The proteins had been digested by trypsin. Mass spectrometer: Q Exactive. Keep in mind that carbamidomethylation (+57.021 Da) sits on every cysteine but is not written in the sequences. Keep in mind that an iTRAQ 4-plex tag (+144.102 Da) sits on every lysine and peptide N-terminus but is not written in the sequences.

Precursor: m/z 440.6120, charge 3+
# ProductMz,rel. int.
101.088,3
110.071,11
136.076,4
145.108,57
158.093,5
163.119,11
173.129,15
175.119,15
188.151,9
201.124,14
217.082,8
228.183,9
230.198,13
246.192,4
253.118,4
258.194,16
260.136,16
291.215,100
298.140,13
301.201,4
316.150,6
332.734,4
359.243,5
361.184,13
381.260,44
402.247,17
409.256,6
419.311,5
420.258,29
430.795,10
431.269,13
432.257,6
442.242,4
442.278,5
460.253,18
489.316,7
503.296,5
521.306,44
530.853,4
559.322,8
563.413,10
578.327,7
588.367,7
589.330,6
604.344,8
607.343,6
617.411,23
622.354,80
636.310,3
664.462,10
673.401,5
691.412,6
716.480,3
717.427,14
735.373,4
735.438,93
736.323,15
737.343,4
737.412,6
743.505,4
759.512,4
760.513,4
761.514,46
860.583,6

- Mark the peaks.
  145.108 -> intact tag, 260.136 -> b1, 291.215 -> y1, 332.734 -> y3(2+), 361.184 -> b2, 381.260 -> y4(2+), 430.795 -> y5(2+), 432.257 -> a3, 442.242 -> b3-18, 460.253 -> b3, 530.853 -> y7(2+), 559.322 -> b4, 563.413 -> y2, 664.462 -> y3, 743.505 -> y4-18, 761.514 -> y4, 860.583 -> y5

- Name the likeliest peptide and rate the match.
  N[Deamidated]TVVPTKK - confident

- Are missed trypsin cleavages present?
  The chain stayed uncut after K7, which makes 1.